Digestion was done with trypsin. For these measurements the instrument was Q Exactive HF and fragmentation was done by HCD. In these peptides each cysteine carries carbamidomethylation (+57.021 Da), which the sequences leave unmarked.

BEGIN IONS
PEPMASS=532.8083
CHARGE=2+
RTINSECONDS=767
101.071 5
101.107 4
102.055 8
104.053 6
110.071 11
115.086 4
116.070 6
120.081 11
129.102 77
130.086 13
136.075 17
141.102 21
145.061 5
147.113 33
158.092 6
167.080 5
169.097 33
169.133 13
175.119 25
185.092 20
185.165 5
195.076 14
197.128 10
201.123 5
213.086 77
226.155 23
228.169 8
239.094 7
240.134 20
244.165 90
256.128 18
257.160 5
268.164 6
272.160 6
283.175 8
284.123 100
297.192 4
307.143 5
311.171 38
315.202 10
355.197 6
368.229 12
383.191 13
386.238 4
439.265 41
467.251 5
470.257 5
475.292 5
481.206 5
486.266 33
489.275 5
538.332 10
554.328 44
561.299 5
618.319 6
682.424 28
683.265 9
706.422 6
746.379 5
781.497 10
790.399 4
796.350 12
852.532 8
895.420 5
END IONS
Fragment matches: 101.107 [Imm-K] | 129.102 [y1-H2O] | 130.086 [y1-NH3] | 141.102 [int PA-CO] | 147.113 [y1] | 169.097 [int PA] | 185.092 [a2] | 195.076 [b2-H2O] | 213.086 [b2] | 226.155 [y2-H2O] | 228.169 [int VK] | 240.134 [int PAA] | 244.165 [y2] | 256.128 [a3] | 268.164 [int PAV] | 284.123 [b3] | 297.192 [y3-H2O] | 311.171 [int PAAA] | 315.202 [y3] | 355.197 [a4] | 368.229 [y4-H2O] | 383.191 [b4] | 386.238 [y4] | 475.292 [y10^2+] | 554.328 [y6] | 682.424 [y7] | 781.497 [y8] | 852.532 [y9]
Match: [Formyl]-SPAVKPAAAPK - 0.90
Modifications: formylation on the N-terminus
Chemical formula: C48H81N13O14
Precursor mass error: -0.5 ppm
Backbone bonds with an ion: 9 of 10
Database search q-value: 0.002
Observed mass: 1063.602 Da
Residues whose order the peaks leave open: P6-A7